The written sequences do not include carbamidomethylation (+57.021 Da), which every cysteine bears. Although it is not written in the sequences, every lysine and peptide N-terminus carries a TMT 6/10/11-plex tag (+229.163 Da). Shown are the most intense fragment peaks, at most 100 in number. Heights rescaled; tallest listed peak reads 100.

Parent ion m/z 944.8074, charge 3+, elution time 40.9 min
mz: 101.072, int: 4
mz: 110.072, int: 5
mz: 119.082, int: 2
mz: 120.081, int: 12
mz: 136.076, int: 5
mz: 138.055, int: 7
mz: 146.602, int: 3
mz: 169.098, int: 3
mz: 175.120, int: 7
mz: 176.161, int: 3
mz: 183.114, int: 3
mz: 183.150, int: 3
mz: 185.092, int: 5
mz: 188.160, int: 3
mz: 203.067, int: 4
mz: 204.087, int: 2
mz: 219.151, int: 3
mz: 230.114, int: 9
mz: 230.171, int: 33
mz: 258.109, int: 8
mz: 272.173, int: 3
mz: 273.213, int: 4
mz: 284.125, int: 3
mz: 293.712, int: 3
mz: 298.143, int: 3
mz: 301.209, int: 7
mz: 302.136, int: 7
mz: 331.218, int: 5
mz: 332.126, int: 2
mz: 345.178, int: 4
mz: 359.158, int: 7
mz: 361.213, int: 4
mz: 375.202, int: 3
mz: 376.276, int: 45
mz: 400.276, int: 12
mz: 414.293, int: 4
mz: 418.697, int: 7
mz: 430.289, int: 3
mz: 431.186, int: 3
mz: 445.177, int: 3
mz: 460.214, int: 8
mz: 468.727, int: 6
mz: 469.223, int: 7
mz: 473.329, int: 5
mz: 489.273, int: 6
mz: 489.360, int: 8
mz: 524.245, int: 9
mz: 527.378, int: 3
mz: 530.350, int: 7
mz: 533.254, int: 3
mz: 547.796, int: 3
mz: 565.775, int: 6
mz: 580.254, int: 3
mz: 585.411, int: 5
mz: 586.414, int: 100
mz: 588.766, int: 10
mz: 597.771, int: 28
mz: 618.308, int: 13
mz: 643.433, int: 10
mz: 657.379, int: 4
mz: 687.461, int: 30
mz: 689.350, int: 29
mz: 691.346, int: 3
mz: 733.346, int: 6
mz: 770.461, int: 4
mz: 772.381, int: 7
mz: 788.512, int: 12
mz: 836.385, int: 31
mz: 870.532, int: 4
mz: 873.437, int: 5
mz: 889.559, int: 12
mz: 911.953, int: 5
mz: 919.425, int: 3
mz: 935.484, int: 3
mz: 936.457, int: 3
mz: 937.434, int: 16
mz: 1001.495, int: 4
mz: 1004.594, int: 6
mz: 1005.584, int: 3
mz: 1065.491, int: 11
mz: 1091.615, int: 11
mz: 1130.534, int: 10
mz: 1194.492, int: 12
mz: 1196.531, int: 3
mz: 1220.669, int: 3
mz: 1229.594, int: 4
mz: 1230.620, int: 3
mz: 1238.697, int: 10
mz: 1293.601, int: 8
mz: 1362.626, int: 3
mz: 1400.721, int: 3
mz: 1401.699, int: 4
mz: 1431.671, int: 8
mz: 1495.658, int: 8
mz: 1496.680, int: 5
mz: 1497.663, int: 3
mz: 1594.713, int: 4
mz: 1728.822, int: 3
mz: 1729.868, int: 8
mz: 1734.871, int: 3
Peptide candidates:
* MQEAM(+15.99)TQEVSDVFSDTTTPIK - high
Modified residues: oxidation on M5 | Error: +1.0 ppm | Matched intensity: 60% | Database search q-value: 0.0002 | Precursor neutral mass: 2831.400 Da | Stretches of unproven order: E8-V9, S10-D11
Fragment ions:
101.072	immonium Q
120.081	immonium F
203.067	int(SD)
230.114	int(TQ)
230.171	whole tag
258.109	int(QE)
284.125	int(VSD-H2O)
293.712	y3++
302.136	int(VSD)
359.158	int(TQE)
361.213	b1
376.276	y1
489.273	b2
489.360	y2
586.414	y3
618.308	b3
687.461	y4
689.350	b4
788.512	y5
836.385	b5
873.437	b6-CH4SO
889.559	y6
919.425	b6-H2O
937.434	b6
1001.495	b7-CH4SO
1004.594	y7
1065.491	b7
1091.615	y8
1130.534	b8-CH4SO
1220.669	y9-H2O
1238.697	y9
1293.601	b9
1362.626	b10-H2O
1431.671	b11-CH4SO
1495.658	b11
1594.713	b12

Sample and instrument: The biological material was derived from Homo sapiens. Experimental condition: run type: fraction series; material: synovial tissue; mixed groups: rheumatoid arthritis pools and osteoarthritis pools; extract: high pH reversed-phase peptide fraction. Cleaved with trypsin. The mass spectrometer used was Q Exactive, with HCD as the fragmentation method.